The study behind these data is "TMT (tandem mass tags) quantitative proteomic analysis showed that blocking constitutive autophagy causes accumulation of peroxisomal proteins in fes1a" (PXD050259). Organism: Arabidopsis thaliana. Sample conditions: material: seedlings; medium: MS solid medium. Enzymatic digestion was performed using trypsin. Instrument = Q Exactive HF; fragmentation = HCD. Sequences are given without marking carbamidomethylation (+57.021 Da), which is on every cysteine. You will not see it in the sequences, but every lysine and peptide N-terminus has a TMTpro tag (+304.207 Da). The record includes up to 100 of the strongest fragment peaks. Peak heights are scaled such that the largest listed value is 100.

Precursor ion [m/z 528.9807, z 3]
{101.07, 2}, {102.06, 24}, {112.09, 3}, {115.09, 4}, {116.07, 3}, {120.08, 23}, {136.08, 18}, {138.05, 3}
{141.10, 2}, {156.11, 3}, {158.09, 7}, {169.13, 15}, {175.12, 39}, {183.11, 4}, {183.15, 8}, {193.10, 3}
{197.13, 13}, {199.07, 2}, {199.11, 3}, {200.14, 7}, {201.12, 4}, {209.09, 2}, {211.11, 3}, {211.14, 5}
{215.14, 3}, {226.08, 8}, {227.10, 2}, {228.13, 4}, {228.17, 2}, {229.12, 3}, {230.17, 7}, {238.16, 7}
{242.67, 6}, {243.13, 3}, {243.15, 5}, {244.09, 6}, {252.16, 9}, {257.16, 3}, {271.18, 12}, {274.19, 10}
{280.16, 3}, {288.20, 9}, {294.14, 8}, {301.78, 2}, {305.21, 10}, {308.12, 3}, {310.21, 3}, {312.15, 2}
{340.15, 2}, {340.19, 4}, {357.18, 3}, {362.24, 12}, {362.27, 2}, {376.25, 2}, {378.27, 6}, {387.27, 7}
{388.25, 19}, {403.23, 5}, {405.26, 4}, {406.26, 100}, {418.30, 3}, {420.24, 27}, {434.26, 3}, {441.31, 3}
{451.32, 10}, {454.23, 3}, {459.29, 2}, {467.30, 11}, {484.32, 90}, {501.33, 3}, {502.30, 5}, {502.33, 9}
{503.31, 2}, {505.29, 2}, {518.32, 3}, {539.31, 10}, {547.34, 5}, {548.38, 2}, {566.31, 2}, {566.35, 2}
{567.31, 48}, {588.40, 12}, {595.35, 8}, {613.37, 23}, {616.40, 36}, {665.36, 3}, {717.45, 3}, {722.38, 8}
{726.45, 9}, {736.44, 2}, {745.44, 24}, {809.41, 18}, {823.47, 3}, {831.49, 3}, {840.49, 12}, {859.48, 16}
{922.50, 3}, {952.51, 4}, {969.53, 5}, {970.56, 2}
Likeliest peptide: TPLENLEPVLR
Chance of being right: 0.99
Mods: only the fixed ones
Molecular formula: C65[13C]7H122N16[15N]2O21
Theoretical neutral mass: 1583.9207 Da
Bonds covered: 9 of 10
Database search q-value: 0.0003
Assignments:
406.26,b1
484.32,y4
175.12,y1
616.40,b3
102.06,imm E
745.44,b4
613.37,y5
859.48,b5
169.13,int. PV-CO
197.13,int. PV
588.40,a3
271.18,y2-NH3
840.49,y7
467.30,y4-NH3
305.21,tag ion
726.45,y6
288.20,y2
226.08,int. EN-H2O
183.15,int. PL-CO
595.35,y5-H2O
387.27,y3
200.14,int. NL-CO
158.09,y1-NH3
378.27,a1
244.09,int. EN
242.67,y4(2+)
969.53,y8
211.14,int. PL
340.19,int. PLE
228.13,int. NL
952.51,y8-NH3
199.11,int. EP-CO
310.21,int. PVL
215.14,int. LE-CO
243.13,int. LE
112.09,imm R-NH3
717.45,a4
357.18,int. LEN
823.47,y7-NH3
454.23,int. PLEN
831.49,a5
227.10,int. EP
209.09,int. EP-H2O
Apparently also in the isolation window: DFPLSGYVEVR (3+, m/z 529.29): y2 274.19, y3 403.23, y4 502.30, b2 567.31, y5 665.36, y6 722.38, y7 809.41, y8 922.50